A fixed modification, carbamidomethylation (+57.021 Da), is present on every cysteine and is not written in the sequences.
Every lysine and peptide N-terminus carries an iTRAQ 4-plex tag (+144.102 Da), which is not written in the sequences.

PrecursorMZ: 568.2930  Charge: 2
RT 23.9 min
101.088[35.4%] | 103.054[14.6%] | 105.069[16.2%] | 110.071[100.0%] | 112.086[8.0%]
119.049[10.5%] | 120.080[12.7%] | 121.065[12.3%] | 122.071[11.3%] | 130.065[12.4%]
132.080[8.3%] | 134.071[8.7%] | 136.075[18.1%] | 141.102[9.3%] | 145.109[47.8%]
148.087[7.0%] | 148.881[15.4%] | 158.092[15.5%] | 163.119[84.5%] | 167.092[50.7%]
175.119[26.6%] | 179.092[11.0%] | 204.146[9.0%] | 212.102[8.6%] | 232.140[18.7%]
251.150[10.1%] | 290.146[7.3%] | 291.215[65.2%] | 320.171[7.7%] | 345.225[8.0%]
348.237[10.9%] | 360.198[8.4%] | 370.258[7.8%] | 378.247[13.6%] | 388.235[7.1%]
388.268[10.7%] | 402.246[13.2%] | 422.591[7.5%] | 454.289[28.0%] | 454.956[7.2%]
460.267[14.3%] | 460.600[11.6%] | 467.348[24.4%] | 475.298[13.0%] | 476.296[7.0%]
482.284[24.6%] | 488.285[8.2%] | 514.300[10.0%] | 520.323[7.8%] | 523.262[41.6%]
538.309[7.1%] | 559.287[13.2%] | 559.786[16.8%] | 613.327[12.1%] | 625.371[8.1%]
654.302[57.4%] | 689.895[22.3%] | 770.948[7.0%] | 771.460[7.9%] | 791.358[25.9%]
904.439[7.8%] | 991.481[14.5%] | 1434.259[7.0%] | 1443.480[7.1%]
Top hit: SLHMYANR
Certainty: 99%
Modified residues: only the fixed ones
Calculated mass: 1134.5726 Da
Error: -1.0 ppm
Bonds covered: 6 of 7
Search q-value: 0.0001
Neutral mass: 1134.571 Da
Marked peaks:
imm(H) 110.071
y5 654.302
tag ion 145.109
y4 523.262
a3 454.289
y1 175.119
y6 791.358
b3 482.284
b1 232.140
imm(Y) 136.075
precursor-NH3²⁺ 559.786
y1-NH3 158.092
precursor-H2O²⁺ 559.287
b4 613.327
a1 204.146
y3 360.198
b2 345.225
imm(R-NH3) 112.086
y7 904.439

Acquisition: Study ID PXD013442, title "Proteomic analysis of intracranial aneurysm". The origin of the sample is Homo sapiens. Recorded for this sample: material: brain vessel tissue; groups in itraq mix: control and three intracranial aneurysm subgroups (pooled). Cleaved with trypsin. Fragmentation was carried out by HCD, with LTQ Orbitrap as the instrument.